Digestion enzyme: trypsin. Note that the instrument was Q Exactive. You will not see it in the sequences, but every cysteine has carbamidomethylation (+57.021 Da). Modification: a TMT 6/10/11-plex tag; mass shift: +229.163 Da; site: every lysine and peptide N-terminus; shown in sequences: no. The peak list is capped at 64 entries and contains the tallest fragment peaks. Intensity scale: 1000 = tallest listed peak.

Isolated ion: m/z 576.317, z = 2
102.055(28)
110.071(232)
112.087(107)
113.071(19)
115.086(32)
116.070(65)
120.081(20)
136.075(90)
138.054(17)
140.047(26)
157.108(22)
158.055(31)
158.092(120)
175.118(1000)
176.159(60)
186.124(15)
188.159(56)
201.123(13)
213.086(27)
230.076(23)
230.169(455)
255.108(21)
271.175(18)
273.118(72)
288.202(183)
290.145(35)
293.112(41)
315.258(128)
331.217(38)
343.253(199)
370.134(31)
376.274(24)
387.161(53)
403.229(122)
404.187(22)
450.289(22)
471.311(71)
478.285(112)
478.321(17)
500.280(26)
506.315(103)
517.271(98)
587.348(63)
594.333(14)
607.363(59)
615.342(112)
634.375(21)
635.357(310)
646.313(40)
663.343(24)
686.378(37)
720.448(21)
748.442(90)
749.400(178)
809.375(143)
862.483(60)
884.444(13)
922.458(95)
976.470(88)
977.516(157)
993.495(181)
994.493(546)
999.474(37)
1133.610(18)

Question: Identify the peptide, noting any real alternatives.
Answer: LQYDIDR (prob. 0.98)

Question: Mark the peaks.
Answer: 112.09 [imm(R-17)], 136.08 [imm(Y)], 157.11 [y1-18], 158.09 [y1-17], 175.12 [y1], 230.17 [intact tag], 273.12 [y2-17], 290.15 [y2], 315.26 [a1], 343.25 [b1], 403.23 [y3], 471.31 [b2], 634.38 [b3], 749.40 [b4], 809.38 [y6], 862.48 [b5], 977.52 [b6]

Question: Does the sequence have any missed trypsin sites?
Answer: None.

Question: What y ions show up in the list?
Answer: y1, y2, y3 and y6.

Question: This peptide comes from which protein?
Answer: Ion transport domain-containing protein (NEMVEDRAFT_v1g244083, A7SB70), residues 627 to 633; number of other genes with the same peptide: 1.